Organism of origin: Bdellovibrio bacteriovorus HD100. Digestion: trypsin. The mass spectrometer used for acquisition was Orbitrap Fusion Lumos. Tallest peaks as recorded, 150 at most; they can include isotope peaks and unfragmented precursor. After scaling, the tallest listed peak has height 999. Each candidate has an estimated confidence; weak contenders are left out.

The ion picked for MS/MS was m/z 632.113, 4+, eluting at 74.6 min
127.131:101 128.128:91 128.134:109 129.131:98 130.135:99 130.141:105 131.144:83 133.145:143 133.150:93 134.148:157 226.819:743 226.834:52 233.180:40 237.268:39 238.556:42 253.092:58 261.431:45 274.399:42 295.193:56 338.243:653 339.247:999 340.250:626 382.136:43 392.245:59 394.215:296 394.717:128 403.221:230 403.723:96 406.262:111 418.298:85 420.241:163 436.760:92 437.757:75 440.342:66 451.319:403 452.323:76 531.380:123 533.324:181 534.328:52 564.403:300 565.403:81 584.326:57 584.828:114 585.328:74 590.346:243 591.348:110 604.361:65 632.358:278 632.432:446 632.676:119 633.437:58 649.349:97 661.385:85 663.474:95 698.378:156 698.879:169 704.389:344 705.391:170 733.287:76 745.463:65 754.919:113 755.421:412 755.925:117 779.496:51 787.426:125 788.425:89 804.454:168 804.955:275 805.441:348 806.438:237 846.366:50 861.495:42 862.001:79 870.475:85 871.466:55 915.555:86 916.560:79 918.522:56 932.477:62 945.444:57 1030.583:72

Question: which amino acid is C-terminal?
K (lysine).

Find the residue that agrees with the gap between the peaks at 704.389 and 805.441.
They sit 101.052 apart, and that matches threonine (T) (residue mass 101.048).

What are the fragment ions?
451.319 → y1+
564.403 → y2+
663.474 → y3+
915.555 → y5+
1030.583 → y6+
584.326 → y7++
698.378 → y9++
754.919 → y10++
804.454 → y11++
420.241 → b1+
533.324 → b2+
590.346 → b3+
704.389 → b4+
805.441 → b5+
918.522 → b6+
787.426 → b5-H2O+
392.245 → a1+
382.136 → internal EHD
127.131 → reporter ion
128.128 → reporter ion
128.134 → reporter ion
129.131 → reporter ion
130.135 → reporter ion
130.141 → reporter ion
131.144 → reporter ion
133.145 → reporter ion
133.150 → reporter ion
134.148 → reporter ion
452.323 → y1+ iso1
534.328 → b2+ iso1
565.403 → y2+ iso1
591.348 → b3+ iso1
698.879 → y9++ iso1
705.391 → b4+ iso1
788.425 → b5-H2O+ iso1
804.955 → y11++ iso1
806.438 → b5+ iso1
916.560 → y5+ iso1

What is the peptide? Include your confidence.
#1 (tmtpro)-DLGNTLVIVEHDHDVIK(tmtpro) [confident, 99%]

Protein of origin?
UvrABC system protein A (uvrA, Q6MRC9), residues 570 to 586.

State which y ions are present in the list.
y1, y2, y3, y5, y6, y7, y9, y10 and y11.

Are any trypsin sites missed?
No missed sites.